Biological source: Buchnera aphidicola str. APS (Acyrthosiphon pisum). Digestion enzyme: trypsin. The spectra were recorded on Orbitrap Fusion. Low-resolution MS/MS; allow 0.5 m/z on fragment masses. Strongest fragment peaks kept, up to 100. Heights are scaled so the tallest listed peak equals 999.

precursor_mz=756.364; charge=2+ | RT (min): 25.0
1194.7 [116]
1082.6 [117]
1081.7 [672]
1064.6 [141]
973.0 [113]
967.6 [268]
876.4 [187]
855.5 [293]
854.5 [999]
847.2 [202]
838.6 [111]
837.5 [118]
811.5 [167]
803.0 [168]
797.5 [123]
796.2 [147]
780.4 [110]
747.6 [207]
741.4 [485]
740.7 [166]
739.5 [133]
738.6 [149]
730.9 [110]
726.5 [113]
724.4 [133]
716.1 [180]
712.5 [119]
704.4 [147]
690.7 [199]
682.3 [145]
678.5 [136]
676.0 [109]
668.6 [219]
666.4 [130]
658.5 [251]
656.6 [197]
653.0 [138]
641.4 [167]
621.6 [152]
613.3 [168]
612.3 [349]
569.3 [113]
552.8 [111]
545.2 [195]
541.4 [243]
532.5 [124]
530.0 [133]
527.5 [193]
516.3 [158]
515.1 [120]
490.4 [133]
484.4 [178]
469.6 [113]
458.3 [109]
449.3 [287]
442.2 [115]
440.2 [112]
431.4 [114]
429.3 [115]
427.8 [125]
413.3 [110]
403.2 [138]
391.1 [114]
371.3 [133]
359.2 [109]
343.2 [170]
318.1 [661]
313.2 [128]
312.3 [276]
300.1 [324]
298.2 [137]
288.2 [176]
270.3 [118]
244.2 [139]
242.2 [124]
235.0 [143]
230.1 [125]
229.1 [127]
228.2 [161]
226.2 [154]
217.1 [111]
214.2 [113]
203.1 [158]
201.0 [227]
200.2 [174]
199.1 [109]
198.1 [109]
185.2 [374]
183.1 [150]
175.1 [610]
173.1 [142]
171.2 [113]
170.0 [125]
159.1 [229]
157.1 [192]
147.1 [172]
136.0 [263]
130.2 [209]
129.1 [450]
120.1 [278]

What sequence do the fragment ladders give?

A neutral mass of 1510.713 Da follows from the precursor at m/z 756.364 with charge 2+.

Beginning at water plus a proton (19.018), read the y ions from the C-terminus:
y2 312.3: +293.3 = tentatively H + R, order unknown
y3 449.3: +137.0 = H
y4 612.3: +163.0 = Y
y5 741.4: +129.1 = E
y6 854.5: +113.1 = L/I
y7 967.6: +113.1 = L/I
y8 1081.7: +114.1 = N
y9 1194.7: +113.0 = L/I
Last y -> MH+ (whole peptide): 317.0 = tentatively M + W, order unknown

Stepping through the b ions from the N-terminus, beginning from a proton (1.007):
b2 203.1: +202.1 = tentatively A + M, or D + S, or T + T, order unknown
b3 318.1: +115.0 = D
b5 545.2: +227.1 = tentatively A + R, or K/Q + V, or L/I + N, order unknown

That gives [202.1]DLNLLEYH[293.3]; these steps do not settle the rest. L stands for leucine or isoleucine, which have the same mass.

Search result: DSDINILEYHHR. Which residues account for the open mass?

Gap 202.1 -> DS (202.059)
Gap 293.3 -> HR (293.160)
Calculated mass 1510.716 Da; observed 1510.713 Da.

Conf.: very strong, 99%
Assigned peaks: 312.3 is y2+, 449.3 is y3+, 612.3 is y4+, 741.4 is y5+, 854.5 is y6+, 427.8 is y6++, 967.6 is y7+, 484.4 is y7++, 1081.7 is y8+, 1194.7 is y9+, 203.1 is b2+, 318.1 is b3+, 545.2 is b5+, 157.1 is y1-H2O+, 724.4 is y5-NH3+, 837.5 is y6-NH3+, 1064.6 is y8-NH3+, 185.2 is b2-H2O+, 300.1 is b3-H2O+, 413.3 is b4-H2O+, 641.4 is b6-NH3+, 175.1 is a2+ or y1+, 431.4 is b4+ or y3-H2O+, 747.6 is p-H2O++, 136.0 is imm Y, 613.3 is y4+ 13C, 855.5 is y6+ 13C, 1082.6 is y8+ 13C